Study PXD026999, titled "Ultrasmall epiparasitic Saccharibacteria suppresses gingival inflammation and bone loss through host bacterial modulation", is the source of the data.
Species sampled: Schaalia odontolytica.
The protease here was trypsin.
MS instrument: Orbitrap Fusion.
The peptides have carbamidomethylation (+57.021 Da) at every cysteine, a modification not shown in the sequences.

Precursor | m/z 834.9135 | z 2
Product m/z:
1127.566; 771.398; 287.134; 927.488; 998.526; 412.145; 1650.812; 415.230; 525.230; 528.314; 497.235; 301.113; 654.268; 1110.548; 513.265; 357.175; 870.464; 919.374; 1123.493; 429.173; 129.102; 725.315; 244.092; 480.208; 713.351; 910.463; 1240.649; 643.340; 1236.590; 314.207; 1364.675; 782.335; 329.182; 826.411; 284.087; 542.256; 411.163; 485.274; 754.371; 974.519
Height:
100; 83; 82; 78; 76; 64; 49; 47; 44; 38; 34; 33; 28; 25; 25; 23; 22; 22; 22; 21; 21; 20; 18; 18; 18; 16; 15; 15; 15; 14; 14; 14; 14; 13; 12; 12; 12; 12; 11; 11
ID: QGDQIEAGVGADIKPGN (prob. 99%)
Modified residues: none
Chemical formula: C69H113N21O27
Theoretical neutral mass: 1667.8115 Da
Precursor mass error: +0.6 ppm
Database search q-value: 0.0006
Neutral mass: 1667.812 Da
Specificity: one end was not made by the enzyme
Assigned peaks: 244.092 is internal-DQ; 284.087 is b(3)-NH3; 287.134 is y(3); 301.113 is b(3); 357.175 is internal-DQI; 411.163 is b(4)-H2O; 412.145 is b(4)-NH3; 415.230 is y(4); 429.173 is b(4); 525.230 is b(5)-NH3; 528.314 is y(5); 542.256 is b(5); 643.340 is y(6); 654.268 is b(6)-NH3; 725.315 is b(7)-NH3; 754.371 is y(8)-NH3; 771.398 is y(8); 782.335 is b(8)-NH3; 870.464 is y(9); 910.463 is y(10)-NH3; 927.488 is y(10); 998.526 is y(11); 1110.548 is y(12)-NH3; 1123.493 is b(12)-H2O; 1127.566 is y(12); 1236.590 is b(13)-H2O; 1240.649 is y(13); 1364.675 is b(14)-H2O